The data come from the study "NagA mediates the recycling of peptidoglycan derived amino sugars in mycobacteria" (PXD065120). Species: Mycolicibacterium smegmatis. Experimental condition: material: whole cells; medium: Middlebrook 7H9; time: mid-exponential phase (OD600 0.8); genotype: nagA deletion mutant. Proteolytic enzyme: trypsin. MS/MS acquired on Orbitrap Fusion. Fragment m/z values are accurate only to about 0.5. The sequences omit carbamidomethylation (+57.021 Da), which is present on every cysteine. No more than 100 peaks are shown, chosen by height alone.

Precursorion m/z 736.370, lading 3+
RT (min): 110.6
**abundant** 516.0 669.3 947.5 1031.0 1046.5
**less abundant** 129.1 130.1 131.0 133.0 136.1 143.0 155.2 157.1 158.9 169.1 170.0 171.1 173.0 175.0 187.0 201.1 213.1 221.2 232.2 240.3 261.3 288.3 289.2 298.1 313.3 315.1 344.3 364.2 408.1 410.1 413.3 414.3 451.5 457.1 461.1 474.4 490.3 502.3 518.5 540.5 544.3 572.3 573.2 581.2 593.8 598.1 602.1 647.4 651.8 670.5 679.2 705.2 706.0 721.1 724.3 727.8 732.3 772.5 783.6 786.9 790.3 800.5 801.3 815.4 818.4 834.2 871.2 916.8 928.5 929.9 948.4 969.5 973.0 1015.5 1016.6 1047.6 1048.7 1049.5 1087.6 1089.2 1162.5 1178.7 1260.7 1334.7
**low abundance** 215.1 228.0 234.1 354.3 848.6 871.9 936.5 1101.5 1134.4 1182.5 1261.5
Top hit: ADRFSQIETLVFMAFFER, almost certain, 99%
Mods: none
Molecular formula: C102H151N25O28S
Matched intensity: 33%
Cleavages seen: 10 of 17
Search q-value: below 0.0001
Source protein: Acyl-acyl-carrier protein desaturase DesA2 (desA2, I7GF12)
Position in protein: 143-160
Species: Mycolicibacterium smegmatis
Measured neutral mass: 2206.088 Da
Ions assigned:
157.1: y1-H2O+
169.1: b2-H2O+
175.0: y1+
187.0: b2+
315.1: a3+
474.4: b8++ or y7++
490.3: b4+
581.2: b10++ or y4-NH3+
598.1: y4+
669.3: y5+
670.5: y5+ M+1
705.2: b6+
800.5: y6+
801.3: y6+ M+1
818.4: b7+
947.5: y7+ or b8+
1046.5: y8+
1047.6: y8+ M+1
1048.7: b9+
1049.5: b9+ M+1
1260.7: b11+ or y10+